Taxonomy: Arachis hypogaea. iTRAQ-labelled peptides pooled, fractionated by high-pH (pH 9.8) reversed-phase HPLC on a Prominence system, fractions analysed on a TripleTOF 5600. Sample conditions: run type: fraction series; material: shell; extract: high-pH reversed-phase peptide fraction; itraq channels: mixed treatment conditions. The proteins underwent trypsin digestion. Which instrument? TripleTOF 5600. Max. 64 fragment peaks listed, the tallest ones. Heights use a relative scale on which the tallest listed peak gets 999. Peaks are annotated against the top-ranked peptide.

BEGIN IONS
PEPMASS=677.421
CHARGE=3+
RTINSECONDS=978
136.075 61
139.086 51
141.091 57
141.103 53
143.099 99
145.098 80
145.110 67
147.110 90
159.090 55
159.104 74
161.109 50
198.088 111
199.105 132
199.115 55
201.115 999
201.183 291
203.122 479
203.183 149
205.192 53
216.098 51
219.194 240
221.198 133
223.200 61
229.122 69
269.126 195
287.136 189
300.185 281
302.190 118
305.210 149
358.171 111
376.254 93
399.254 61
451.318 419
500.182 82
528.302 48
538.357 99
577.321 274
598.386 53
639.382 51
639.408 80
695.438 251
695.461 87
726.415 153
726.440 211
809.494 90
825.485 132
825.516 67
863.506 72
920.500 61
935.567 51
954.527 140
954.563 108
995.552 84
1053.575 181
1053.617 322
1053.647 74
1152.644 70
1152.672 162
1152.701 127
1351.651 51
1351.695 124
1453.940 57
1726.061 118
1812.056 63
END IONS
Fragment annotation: 451.318: y1 +K(itraq8), 1453.940: y7, 376.254: b1 +(itraq8)-A, 577.321: b3 +SN, 920.500: b6 +PFV, 305.210: intact tag
Match: (itraq8)-ASNPFVNLK(itraq8)K(itraq8) (fairly high, 90%)
PTMs: an iTRAQ 8-plex tag on the N-terminus, an iTRAQ 8-plex tag on K9 and an iTRAQ 8-plex tag on K10
Molecular formula: C72[13C]21H156N23[15N]3O23
Theoretical neutral mass: 2029.2452 Da
Backbone bonds with an ion: 4 of 9
From protein: UDP-arabinopyranose mutase (Ahy_A05g024137, A0A445D5H5)
Taxon: Arachis hypogaea
Neutral mass: 2029.241 Da
Residues whose order the peaks leave open: S2-N3, P4-V6, N7-K9